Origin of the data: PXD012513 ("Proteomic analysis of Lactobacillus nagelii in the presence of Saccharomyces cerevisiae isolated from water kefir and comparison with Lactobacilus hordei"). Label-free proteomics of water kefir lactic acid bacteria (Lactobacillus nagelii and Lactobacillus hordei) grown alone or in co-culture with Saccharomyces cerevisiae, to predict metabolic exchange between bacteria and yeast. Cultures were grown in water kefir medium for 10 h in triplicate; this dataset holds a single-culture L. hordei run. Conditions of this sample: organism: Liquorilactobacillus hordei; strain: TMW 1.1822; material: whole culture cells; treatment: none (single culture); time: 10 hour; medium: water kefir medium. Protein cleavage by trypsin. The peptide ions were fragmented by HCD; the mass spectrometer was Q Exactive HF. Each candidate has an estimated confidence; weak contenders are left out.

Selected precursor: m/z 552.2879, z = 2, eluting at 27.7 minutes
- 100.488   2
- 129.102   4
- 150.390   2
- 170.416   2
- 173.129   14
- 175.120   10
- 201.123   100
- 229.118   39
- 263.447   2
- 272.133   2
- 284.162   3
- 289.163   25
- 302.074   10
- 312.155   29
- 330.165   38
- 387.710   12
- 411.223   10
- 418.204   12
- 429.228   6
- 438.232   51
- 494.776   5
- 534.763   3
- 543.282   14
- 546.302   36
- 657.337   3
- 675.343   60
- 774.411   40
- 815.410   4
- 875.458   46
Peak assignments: 175.120 y1 +R, 289.163 y2 +N, 418.204 y3 +E, 546.302 y4 +K, 675.343 y5 +E, 774.411 y6 +V, 387.710 y6(2+), 875.458 y7 +T, 438.232 y7(2+), 494.776 y8(2+) +L, 229.118 b2 +DL, 330.165 b3 +T, 429.228 b4 +V, 815.410 b7 +EKE, 272.133 y2-NH3, 657.337 y5-H2O, 312.155 b3-H2O, 411.223 b4-H2O, 201.123 a2, 543.282 p-H2O(2+)
Match: DLTVEKENR (99%)
Mods: none
Bonds covered: 8 of 8
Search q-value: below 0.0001
Source protein: DNA-binding response regulator (BSQ49_07230, A0A3S6QPU3)
Taxon: Liquorilactobacillus hordei